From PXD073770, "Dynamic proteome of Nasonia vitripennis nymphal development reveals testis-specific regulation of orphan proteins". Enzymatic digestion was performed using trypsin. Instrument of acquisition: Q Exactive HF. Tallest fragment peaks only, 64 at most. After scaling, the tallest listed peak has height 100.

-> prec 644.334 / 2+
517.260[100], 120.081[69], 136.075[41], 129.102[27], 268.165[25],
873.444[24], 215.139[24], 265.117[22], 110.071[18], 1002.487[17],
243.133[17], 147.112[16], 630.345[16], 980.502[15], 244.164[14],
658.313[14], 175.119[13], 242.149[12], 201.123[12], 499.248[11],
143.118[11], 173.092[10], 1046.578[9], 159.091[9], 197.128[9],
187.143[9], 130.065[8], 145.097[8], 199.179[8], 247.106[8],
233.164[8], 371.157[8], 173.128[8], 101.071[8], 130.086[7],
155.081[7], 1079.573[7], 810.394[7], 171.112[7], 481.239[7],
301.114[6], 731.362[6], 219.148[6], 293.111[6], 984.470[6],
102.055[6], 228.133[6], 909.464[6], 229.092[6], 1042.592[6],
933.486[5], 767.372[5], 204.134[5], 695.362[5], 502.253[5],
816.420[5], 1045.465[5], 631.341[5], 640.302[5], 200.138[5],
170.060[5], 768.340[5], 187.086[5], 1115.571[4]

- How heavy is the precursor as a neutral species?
  Applying (m/z − 1.00728) × 2 yields 1286.653 Da.

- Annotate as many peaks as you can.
  147.11 = y_1; 517.26 = y_5; 630.35 = y_6; 816.42 = y_7; 873.44 = y_8; 1002.49 = y_9; 1115.57 = y_10; 173.09 = b_2; 658.31 = b_6; 129.10 = y_1-H2O; 130.09 = y_1-NH3; 499.25 = y_5-H2O; 984.47 = y_9-H2O; 155.08 = b_2-H2O; 268.17 = b_3-H2O; 640.30 = b_6-H2O; 145.10 = a_2; 371.16 = PGTD internal; 102.06 = immonium E; 159.09 = immonium W

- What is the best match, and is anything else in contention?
  ATLEGWIPGTDK
Estimated confidence: 0.99
Lower-ranked matches: -

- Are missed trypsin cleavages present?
  Missed sites: 0.

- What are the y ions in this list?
  y1, y5, y6, y7, y8, y9 and y10.

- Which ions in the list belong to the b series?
  b2 and b6.